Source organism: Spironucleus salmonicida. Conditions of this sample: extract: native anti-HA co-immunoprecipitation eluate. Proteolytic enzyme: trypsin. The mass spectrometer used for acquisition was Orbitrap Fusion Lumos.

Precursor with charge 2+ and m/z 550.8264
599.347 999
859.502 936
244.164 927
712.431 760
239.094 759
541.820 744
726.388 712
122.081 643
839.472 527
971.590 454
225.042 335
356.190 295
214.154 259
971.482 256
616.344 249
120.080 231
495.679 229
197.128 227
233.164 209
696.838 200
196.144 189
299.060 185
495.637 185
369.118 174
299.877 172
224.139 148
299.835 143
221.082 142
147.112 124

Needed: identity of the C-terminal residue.
K (lysine).

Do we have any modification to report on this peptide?
Negative.

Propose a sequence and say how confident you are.
QIFINQLPK
Assignment confidence: almost certain, 99%

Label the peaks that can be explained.
y1 at 147.112; y2 at 244.164; y5 at 599.347; y6 at 712.431; y7 at 859.502; b5 at 616.344; b2-H2O at 224.139; b6-H2O at 726.388; b7-H2O at 839.472; a2 at 214.154; p-H2O++ at 541.820; int. INQ at 356.190; imm. F at 120.080

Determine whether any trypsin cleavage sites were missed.
None.